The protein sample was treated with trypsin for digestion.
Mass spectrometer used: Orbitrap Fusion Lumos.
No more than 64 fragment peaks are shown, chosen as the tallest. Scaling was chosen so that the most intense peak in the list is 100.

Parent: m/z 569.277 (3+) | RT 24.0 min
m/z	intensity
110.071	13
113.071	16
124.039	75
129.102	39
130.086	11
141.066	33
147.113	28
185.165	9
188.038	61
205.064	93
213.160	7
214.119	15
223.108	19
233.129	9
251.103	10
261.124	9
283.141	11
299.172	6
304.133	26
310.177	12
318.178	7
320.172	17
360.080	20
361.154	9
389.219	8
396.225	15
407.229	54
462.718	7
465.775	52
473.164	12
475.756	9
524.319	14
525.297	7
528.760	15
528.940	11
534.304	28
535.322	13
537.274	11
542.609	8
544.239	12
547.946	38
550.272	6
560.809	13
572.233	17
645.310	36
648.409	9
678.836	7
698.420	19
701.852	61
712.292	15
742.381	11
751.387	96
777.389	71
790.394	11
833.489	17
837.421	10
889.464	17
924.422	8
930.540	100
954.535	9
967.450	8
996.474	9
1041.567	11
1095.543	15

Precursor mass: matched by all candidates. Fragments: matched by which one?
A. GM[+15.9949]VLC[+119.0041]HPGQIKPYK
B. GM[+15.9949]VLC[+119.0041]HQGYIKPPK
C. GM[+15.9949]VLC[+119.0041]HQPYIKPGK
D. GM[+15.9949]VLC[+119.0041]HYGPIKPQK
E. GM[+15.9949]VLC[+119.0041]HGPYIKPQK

Candidate A. For the b and y ions, the match counts are 14 for A, 9 for B, 9 for C, 9 for D and 9 for E.

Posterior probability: 90%
Assignments: 110.071 [Imm-H], 129.102 [y1-H2O], 130.086 [y1-NH3], 141.066 [b2-CH4SO], 147.113 [y1], 185.165 [int. VL-CO], 205.064 [b2], 213.160 [int. VL], 233.129 [int. PY-CO], 261.124 [int. PY], 283.141 [int. PGQ], 299.172 [int. GQI], 304.133 [b3], 310.177 [y2], 360.080 [int. C[+119.0041]H], 389.219 [y3-H2O], 396.225 [int. PGQI], 407.229 [y3], 465.775 [y8++], 473.164 [int. LC[+119.0041]H], 524.319 [int. PGQIK], 534.304 [y9++], 535.322 [y4], 547.946 [p-CH4SO+++], 550.272 [y13+++], 572.233 [int. VLC[+119.0041]H], 645.310 [y10++], 648.409 [y5], 701.852 [y11++], 712.292 [b6-CH4SO], 751.387 [y12++], 833.489 [y7], 930.540 [y8]